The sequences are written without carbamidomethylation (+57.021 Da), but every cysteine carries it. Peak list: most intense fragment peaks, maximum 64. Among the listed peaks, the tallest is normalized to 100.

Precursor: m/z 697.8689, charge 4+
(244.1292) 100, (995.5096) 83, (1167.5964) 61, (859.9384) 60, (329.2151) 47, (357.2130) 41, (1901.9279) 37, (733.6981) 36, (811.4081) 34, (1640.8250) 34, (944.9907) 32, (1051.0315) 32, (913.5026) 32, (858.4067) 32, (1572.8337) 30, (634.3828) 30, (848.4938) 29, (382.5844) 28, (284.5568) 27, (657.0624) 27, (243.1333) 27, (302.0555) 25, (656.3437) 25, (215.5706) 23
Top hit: SVGIVTNQTGIM[Oxidation]EDKTHLVDFLVQK
P(correct): 0.50
Also possible: SIGVVTNQTGIM[Oxidation]EDKTHLVDFLVQK (confidence 0.35)
The fragments do not clearly separate these candidates.
Observed mass: 2787.446 Da
Explained peaks for the leading candidate:
(244.1292) 100 [b3], (995.5096) 83 [y17^2], (1167.5964) 61 [unassigned], (859.9384) 60 [y14^2], (329.2151) 47 [a4], (357.2130) 41 [b4], (1901.9279) 37 [unassigned], (733.6981) 36 [unassigned], (811.4081) 34 [y21^3], (1640.8250) 34 [unassigned], (944.9907) 32 [y16^2], (1051.0315) 32 [y18-17^2], (913.5026) 32 [unassigned], (858.4067) 32 [unassigned], (1572.8337) 30 [unassigned], (634.3828) 30 [y5], (848.4938) 29 [y7], (382.5844) 28 [unassigned], (284.5568) 27 [unassigned], (657.0624) 27 [unassigned], (243.1333) 27 [unassigned], (302.0555) 25 [unassigned], (656.3437) 25 [unassigned], (215.5706) 23 [unassigned]

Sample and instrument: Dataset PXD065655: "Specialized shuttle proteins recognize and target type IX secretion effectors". The sample derives from Flavobacterium johnsoniae. Experimental condition: strain: CJ1827 (streptomycin-resistant derivative of ATCC 17061); material: cell lysate; medium: Casitone Yeast Extract (CYE); extract: anti-GFP co-immunoprecipitation after DSSO cross-linking. Proteins were subjected to digestion with trypsin. Measurements were performed with Q Exactive Plus as the instrument. Fragments with a clear isotope pattern were recalculated as singly charged ions.